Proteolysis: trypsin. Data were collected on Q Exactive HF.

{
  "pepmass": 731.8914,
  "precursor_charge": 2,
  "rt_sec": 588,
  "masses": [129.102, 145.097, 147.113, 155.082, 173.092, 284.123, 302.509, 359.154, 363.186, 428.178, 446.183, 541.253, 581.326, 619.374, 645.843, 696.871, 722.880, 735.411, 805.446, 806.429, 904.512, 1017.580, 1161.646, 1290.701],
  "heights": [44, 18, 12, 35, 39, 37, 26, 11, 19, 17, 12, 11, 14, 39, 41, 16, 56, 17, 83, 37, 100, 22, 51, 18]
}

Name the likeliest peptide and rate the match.
ATEGSIVADKKSEK, 99%

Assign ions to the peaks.
129.102 [y1-18], 145.097 [a2], 147.113 [y1], 155.082 [b2-18], 173.092 [b2], 284.123 [b3-18], 359.154 [b4], 363.186 [y3], 428.178 [b5-18], 446.183 [b5], 541.253 [b6-18], 581.326 [y11^2], 619.374 [y5], 645.843 [y12^2], 722.880 [precursor-18^2], 805.446 [y7], 904.512 [y8], 1017.580 [y9], 1161.646 [y11], 1290.701 [y12]

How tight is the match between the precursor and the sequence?
That is an error of +0.5 ppm, since the calculated m/z is 731.8910.